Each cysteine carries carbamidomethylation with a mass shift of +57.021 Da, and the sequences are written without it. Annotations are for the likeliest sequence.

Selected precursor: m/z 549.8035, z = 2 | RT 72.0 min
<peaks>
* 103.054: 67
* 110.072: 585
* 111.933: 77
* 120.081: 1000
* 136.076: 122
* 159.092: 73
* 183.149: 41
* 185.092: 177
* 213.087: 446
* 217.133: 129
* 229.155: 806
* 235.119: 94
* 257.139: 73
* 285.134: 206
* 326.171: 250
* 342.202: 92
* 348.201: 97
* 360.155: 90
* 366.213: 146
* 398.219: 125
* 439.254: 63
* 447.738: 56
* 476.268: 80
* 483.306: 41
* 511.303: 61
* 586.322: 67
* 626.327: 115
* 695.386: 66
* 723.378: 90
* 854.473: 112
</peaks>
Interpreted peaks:
110.072 → H immonium
120.081 → F immonium
185.092 → internal-PD-CO
213.087 → internal-PD
217.133 → a2
229.155 → y2
235.119 → internal-HP
257.139 → internal-FH-CO
285.134 → internal-FH
326.171 → internal-PDL
342.202 → internal-DLL
348.201 → y3-H2O
360.155 → b3
366.213 → y3
398.219 → internal-LFH
439.254 → internal-PDLL
476.268 → y8^2
511.303 → internal-LLFH
586.322 → b5
723.378 → internal-PDLLFH
854.473 → y7
Leading candidate: FPDLLFHPL
Confidence: 0.99
Monoisotopic mass: 1097.5910 Da | Backbone bonds with an ion: 6 of 8 | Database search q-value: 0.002 | Protein's organism: Synechococcus elongatus | Observed mass: 1097.592 Da

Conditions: The material is from Synechococcus elongatus PCC 7942 = FACHB-805. Recorded for this sample: strain: PCC 7942; material: isolated thylakoid membranes; genotype: wild type; medium: BG11; treatment: growth light (40 µmol photons m-2 s-1); time: 14 days. Enzyme: trypsin. Which instrument? Q Exactive.